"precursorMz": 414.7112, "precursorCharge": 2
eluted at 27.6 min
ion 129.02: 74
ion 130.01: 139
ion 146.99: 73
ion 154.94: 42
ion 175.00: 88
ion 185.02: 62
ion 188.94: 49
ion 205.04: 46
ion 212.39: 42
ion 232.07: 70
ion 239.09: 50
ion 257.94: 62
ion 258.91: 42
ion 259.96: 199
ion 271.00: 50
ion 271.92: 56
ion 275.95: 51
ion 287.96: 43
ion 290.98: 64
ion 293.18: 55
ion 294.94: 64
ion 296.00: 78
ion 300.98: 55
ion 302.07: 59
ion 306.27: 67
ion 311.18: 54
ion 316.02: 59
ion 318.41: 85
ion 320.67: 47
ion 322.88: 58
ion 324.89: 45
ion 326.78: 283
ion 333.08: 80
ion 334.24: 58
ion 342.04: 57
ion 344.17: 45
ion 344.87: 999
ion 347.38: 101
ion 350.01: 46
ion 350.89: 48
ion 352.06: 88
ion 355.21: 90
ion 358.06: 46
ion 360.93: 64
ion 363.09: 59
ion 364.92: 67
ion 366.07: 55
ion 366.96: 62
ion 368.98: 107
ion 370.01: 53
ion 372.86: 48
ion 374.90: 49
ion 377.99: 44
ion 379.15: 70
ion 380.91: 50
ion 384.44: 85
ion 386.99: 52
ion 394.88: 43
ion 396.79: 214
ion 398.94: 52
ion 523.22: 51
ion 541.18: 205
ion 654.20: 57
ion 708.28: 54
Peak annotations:
y1 +R	175.00
y3 +AV	344.87
b2 +QM(ox)	275.95
b6	654.20
b2-H2O	257.94
Sequences that fit: {"QM(ox)AHAVR": "75%", "QPEEGLR": "5%", "QFPGSHR": "5%"}

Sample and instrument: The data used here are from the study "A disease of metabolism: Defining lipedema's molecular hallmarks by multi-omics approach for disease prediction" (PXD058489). Source species: Homo sapiens. The sample: run type: fraction series; material: subcutaneous adipose tissue; fraction: gel slice 1. Digestion enzyme: trypsin. Acquisition was done on Orbitrap Fusion Lumos. MS2 resolution: low (0.5 m/z tolerance).